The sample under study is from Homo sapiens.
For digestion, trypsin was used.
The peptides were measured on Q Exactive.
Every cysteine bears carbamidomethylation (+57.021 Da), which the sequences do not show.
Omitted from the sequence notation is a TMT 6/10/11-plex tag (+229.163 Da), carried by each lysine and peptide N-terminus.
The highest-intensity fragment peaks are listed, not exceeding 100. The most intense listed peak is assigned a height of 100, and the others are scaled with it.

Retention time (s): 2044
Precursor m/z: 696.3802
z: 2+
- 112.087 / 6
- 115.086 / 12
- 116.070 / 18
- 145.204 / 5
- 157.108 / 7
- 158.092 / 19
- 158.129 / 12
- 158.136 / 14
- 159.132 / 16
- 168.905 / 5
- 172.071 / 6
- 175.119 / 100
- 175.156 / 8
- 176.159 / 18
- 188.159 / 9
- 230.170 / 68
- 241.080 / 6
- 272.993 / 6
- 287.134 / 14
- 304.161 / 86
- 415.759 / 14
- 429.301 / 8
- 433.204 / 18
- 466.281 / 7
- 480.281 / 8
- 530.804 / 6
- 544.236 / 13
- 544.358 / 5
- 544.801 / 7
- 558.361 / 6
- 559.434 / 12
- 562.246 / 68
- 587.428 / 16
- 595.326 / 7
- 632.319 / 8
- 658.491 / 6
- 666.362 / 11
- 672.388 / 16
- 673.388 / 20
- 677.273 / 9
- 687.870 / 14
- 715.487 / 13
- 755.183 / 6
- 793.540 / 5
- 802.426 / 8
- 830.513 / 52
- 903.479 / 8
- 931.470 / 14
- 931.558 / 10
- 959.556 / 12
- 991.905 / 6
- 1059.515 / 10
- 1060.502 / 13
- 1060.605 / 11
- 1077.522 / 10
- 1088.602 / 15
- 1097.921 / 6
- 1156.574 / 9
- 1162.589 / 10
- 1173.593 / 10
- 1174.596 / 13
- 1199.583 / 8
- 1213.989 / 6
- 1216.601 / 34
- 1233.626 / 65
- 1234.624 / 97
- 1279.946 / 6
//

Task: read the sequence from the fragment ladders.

Since the precursor at m/z 696.3802 has charge 2+, its neutral mass is 1390.746 Da.

Start at 19.018 (water plus a proton) and follow the y series from the C-terminus:
y1 175.119: +156.101 = R
y2 304.161: +129.042 = E
y3 433.204: +129.043 = E
y4 562.246: +129.042 = E
y5 677.273: +115.027 = D
From the final y ion to the whole peptide (MH+): 714.48 = perhaps K(+229.16) + Q, after taking off the terminal +229.16 (order unknown)

b series | from N-terminus | start H+ (1.007):
b1 587.428: +586.421 = K(+229.16) with the terminal +229.16
b2 715.487: +128.059 = Q
b3 830.513: +115.026 = D
b4 959.556: +129.043 = E
b5 1088.602: +129.046 = E
MH+ minus water minus the last b ion: 285.14 = perhaps E + R, or V + W (order unknown)

Matched peptide: KQDEEER. Calculated mass: 1390.746 Da.

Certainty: confident, 99%
Fragment annotation: y1 at 175.119; y2 at 304.161; y3 at 433.204; y4 at 562.246; y5 at 677.273; b1 at 587.428; b2 at 715.487; b3 at 830.513; b4 at 959.556; b4^2 at 480.281; b5 at 1088.602; b5^2 at 544.801; y1-18 at 157.108; y1-17 at 158.092; y2-17 at 287.134; y4-18 at 544.236; a1 at 559.434; a4 at 931.558; a5 at 1060.605; p-17^2 at 687.870; immonium R-17 at 112.087; whole tag at 230.170